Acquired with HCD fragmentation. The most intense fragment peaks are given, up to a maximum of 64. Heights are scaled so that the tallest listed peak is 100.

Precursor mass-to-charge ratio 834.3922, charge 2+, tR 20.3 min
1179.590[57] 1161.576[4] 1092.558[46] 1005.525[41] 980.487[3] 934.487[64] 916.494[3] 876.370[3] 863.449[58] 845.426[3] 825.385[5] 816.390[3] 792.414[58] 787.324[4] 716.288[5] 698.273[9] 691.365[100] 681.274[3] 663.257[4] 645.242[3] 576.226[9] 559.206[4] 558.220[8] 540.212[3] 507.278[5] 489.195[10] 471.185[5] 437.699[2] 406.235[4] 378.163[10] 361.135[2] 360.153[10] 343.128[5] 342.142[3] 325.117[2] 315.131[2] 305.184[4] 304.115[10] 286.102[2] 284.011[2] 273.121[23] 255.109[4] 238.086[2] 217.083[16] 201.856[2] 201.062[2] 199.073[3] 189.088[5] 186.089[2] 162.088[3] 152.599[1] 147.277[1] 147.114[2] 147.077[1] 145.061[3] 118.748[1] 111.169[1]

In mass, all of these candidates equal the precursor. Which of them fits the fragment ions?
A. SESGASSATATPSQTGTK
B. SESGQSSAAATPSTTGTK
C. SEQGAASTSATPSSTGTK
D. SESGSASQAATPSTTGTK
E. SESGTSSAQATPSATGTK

Option B, SESGQSSAAATPSTTGTK.

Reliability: very strong, 99%
What each peak is: y(1) (147.11), y(3) (305.18), y(4) (406.24), y(5) (507.28), y(7) (691.37), y(8) (792.41), y(9) (863.45), y(10) (934.49), y(11) (1005.53), y(12) (1092.56), y(13) (1179.59), b(2) (217.08), b(3) (304.12), b(4) (361.14), b(5) (489.20), b(6) (576.23), b(7) (663.26), b(10) (876.37), y(13)-H2O (1161.58), b(2)-H2O (199.07), b(3)-H2O (286.10), b(4)-H2O (343.13), b(5)-H2O (471.19), b(6)-H2O (558.22), b(6)-NH3 (559.21), b(8)-H2O (716.29), b(9)-H2O (787.32), a(2) (189.09), precursor-H2O^2 (825.39), int SG (145.06), int GQ (186.09), int SGQ-H2O (255.11), int SGQ (273.12), int SGQS (360.15)